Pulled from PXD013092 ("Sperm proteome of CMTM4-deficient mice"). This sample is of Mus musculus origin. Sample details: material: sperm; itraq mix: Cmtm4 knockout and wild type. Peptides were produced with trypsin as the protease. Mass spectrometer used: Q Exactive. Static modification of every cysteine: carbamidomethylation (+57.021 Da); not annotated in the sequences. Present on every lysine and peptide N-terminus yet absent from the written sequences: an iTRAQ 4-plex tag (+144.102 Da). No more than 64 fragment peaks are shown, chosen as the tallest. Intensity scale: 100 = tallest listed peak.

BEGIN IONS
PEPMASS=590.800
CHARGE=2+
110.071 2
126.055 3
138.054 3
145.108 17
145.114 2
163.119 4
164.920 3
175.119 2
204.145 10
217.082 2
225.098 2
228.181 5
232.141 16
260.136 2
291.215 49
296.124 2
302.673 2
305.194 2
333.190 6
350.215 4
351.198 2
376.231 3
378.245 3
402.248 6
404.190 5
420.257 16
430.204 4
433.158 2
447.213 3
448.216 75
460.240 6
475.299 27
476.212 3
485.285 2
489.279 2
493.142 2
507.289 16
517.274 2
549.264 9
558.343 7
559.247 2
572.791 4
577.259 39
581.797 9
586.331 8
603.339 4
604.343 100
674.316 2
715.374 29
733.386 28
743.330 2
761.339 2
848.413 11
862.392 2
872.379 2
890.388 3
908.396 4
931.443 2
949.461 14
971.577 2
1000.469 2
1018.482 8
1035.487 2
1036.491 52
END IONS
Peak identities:
- 145.108: cleaved tag
- 204.145: a1
- 217.082: internal-TD
- 232.141: b1
- 291.215: y1
- 302.673: y4++
- 305.194: a2
- 333.190: b2
- 402.248: y2-H2O
- 420.257: y2
- 430.204: b3-H2O
- 448.216: b3
- 489.279: y3-H2O
- 507.289: y3
- 549.264: a4
- 559.247: b4-H2O
- 577.259: b4
- 581.797: p-H2O++
- 586.331: y4-H2O
- 604.343: y4
- 674.316: b5
- 715.374: y5-H2O
- 733.386: y5
- 743.330: b6-H2O
- 761.339: b6
- 848.413: y6
- 862.392: a7
- 872.379: b7-H2O
- 890.388: b7
- 931.443: y7-H2O
- 949.461: y7
Best candidate: STDEPSEK
P(correct): 0.99
Calculated mass: 1179.5863 Da; Intensity explained: 73%; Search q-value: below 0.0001; Source protein: Fructose-1,6-bisphosphatase 1 (Fbp1, Q9QXD6); Measured neutral mass: 1179.585 Da